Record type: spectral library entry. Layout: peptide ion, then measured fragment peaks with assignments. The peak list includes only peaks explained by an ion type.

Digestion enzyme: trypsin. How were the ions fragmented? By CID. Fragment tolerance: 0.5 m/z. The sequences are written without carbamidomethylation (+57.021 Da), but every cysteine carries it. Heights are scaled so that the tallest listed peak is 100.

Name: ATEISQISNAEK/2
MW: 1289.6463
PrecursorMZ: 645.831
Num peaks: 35
258.16 4 y2-H2O
276.24 4 y2
284.21 14 b3-H2O
302.18 10 b3
347.26 10 y3
387.29 5 a4
397.23 4 b4-H2O
415.25 12 b4
461.26 21 y4
462.24 3 y4 isotope
484.22 7 b5-H2O
495.35 3 y9++
502.21 7 b5
559.88 11 y10++
661.36 41 y6
662.46 4 y6 isotope
725.37 13 b7-H2O
743.36 25 b7
744.40 5 b7 isotope
772.36 5 y7-NH3
789.44 33 y7
790.43 6 y7 isotope
812.45 5 b8-H2O
830.46 9 b8
831.51 4 b8 isotope
858.46 6 y8-H2O
859.45 8 y8-NH3
876.45 100 y8
877.47 17 y8 isotope
972.57 3 y9-NH3
989.52 26 y9
990.58 5 y9 isotope
1015.50 5 b10
1118.61 11 y10
1144.61 7 b11
Probability correct: 99%

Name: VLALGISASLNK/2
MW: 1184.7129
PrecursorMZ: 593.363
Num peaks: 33
185.13 7 a2
213.09 12 b2
261.20 4 y2
284.19 19 b3
369.31 10 a4
374.31 5 y3
397.27 10 b4
454.26 21 b5
455.33 2 b5 isotope
461.28 19 y4
462.33 3 y4 isotope
514.36 4 y5-H2O
601.30 2 y6-H2O
602.35 4 y6-NH3
619.36 50 y6
620.37 7 y6 isotope
636.50 5 b7-H2O
654.45 5 b7
714.45 3 y7-H2O
725.54 8 b8
726.43 4 b8 isotope
732.42 24 y7
733.39 4 y7 isotope
772.46 3 y8-NH3
789.37 100 y8
790.37 13 y8 isotope
794.57 3 b9-H2O
812.47 3 b9
902.48 22 y9
903.56 4 y9 isotope
925.56 3 b10
973.56 51 y10
974.61 9 y10 isotope
Probability correct: 99%

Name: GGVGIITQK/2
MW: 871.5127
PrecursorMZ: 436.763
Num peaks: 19
147.11 4 y1
214.14 9 b3
271.20 12 b4
275.22 3 y2
469.37 7 a6
471.35 5 y4-H2O
479.33 3 b6-H2O
489.34 100 y4
490.41 5 y4 isotope
497.28 21 b6
580.32 3 b7-H2O
598.40 3 b7
602.39 22 y5
603.43 1 y5 isotope
642.41 3 y6-NH3
659.43 96 y6
660.42 5 y6 isotope
708.37 3 b8-H2O
726.37 7 b8
Probability correct: 99%

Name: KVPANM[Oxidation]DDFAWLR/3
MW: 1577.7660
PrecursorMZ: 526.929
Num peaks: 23
159.14 5 imm(W)
175.10 8 y1
228.16 9 b2
288.23 13 y2
329.38 8 b6++
346.82 9 y5++
396.32 7 b4
435.40 9 b8-H2O++
444.33 18 b8++
544.35 18 b10-H2O++
545.29 64 y4
546.28 11 y4 isotope
553.40 40 b10++
592.35 7 y9++
646.44 12 b11++
676.54 100 y11++
692.43 25 y5
693.49 10 y5 isotope
703.01 11 b12++
807.41 11 y6
887.46 18 b8
888.41 5 b8 isotope
922.42 7 y7
Probability correct: 99%

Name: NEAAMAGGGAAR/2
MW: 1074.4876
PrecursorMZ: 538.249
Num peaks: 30
175.12 9 y1
216.16 7 a2
226.10 12 b2-H2O
244.12 33 b2
246.20 5 y2
298.19 7 b3-NH3
315.18 45 b3
317.20 6 y3
369.19 14 b4-NH3
370.19 5 b4-NH3 isotope
374.27 12 y4
386.21 35 b4
387.25 6 b4 isotope
414.17 5 y5-NH3
559.28 95 y7
560.22 23 y7 isotope
571.16 28 b6-NH3
572.17 5 b6-NH3 isotope
588.17 35 b6
589.28 11 b6 isotope
628.32 11 b7-NH3
645.41 7 b7
685.27 5 b8-NH3
690.31 100 y8
691.33 18 y8 isotope
761.34 64 y9
762.39 13 y9 isotope
832.44 72 y10
833.42 20 y10 isotope
901.41 5 b11
Probability correct: 99%